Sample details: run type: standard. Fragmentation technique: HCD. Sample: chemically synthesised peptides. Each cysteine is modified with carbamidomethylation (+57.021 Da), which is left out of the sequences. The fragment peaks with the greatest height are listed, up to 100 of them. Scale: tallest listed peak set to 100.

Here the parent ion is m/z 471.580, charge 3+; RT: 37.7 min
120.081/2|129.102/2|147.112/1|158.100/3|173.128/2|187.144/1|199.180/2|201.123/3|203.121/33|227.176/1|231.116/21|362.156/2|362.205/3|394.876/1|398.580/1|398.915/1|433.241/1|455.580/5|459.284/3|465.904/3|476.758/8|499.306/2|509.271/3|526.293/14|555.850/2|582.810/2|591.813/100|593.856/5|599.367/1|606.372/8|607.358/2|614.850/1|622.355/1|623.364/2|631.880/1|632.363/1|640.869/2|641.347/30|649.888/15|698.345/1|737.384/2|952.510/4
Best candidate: MVMVSKDLFGTGK, 99%
Modified residues: none; Elemental formula: C62H105N15O18S2; Bonds covered: 10 of 12; Precursor neutral mass: 1411.718 Da; Stretches of unproven order: G10-G12
Explained peaks: 120.08 imm. F; 129.10 y1-H2O; 147.11 y1; 203.12 a2; 231.12 b2; 362.16 b3; 362.21 y4; 394.88 y11³⁺; 433.24 y8²⁺; 465.90 parent-NH3³⁺; 476.76 y9²⁺; 509.27 y5; 526.29 y10²⁺; 582.81 y11-H2O²⁺; 591.81 y11²⁺; 622.36 y6; 641.35 y12²⁺; 737.38 y7; 952.51 y9